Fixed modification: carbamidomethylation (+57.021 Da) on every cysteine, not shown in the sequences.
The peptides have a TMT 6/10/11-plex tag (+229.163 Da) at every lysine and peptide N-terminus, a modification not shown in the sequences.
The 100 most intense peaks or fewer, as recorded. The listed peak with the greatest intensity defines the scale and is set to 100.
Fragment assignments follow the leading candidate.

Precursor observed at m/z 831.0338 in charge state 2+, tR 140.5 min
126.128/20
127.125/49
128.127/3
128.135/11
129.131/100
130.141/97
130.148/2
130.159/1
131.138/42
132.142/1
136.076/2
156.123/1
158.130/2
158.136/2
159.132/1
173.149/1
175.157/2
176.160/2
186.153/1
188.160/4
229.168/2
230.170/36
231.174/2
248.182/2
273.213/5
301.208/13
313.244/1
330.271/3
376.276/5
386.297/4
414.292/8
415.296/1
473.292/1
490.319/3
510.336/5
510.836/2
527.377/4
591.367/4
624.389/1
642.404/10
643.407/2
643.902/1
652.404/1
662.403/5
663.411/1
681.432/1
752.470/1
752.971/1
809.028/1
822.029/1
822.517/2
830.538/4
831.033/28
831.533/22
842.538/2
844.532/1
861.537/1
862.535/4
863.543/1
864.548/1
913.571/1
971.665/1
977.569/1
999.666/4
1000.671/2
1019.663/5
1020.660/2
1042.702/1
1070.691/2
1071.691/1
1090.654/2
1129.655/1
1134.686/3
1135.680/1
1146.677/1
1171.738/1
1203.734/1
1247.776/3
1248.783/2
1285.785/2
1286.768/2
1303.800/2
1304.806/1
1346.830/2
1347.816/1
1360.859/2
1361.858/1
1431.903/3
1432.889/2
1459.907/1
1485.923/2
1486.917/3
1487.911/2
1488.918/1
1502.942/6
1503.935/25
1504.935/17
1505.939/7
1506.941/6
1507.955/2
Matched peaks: y1 +K 376.28 | y2 +N 490.32 | y3 +T 591.37 | y4 +A 662.40 | y5 +K 1019.66 | y5++ 510.34 | y6 +D 1134.69 | y7 +L 1247.78 | y7++ 624.39 | y8 +I 1360.86 | b1 +A 301.21 | b2 +I 414.29 | b3 +L 527.38 | b4 +D 642.40 | b5 +K 999.67 | b6 +A 1070.69 | b7 +T 1171.74 | b8 +N 1285.79 | y2-NH3 473.29 | a1 273.21 | a2 386.30 | a5 971.67 | a6 1042.70 | precursor-H2O++ 822.03 | precursor-NH3++ 822.52 | precursor++ 831.03 | intact tag 230.17 | reporter ion 126.13 | reporter ion 127.13 | reporter ion 128.13 | reporter ion 128.14 | reporter ion 129.13 | reporter ion 130.14 | reporter ion 130.15 | reporter ion 131.14 | reporter ion isotope 132.14 | intact tag isotope 231.17 | b2 isotope 415.30 | y5++ isotope 510.84 | b4 isotope 643.41 | y4 isotope 663.41 | precursor++ isotope 831.53 | b5 isotope 1000.67 | y5 isotope 1020.66 | b6 isotope 1071.69 | y6 isotope 1135.68 | y7 isotope 1248.78 | y8 isotope 1361.86
Potential peptides:
* AILDKATNK (99%)
Elemental formula: C66[13C]12H136N15[15N]3O20
Calculated mass: 1660.0492 Da
Precursor error: +2.3 ppm
Species: Mus musculus
Measured neutral mass: 1660.053 Da

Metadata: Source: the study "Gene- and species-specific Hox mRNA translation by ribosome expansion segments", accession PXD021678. Organism of origin: Mus musculus. Conditions of this sample: strain: C3H/10T1/2; material: cell lysate; extract: 4xS1m aptamer RNA pulldown, RNase A eluate. The proteins were cleaved with trypsin. Mass spectrometer LTQ Orbitrap Elite, fragmentation HCD.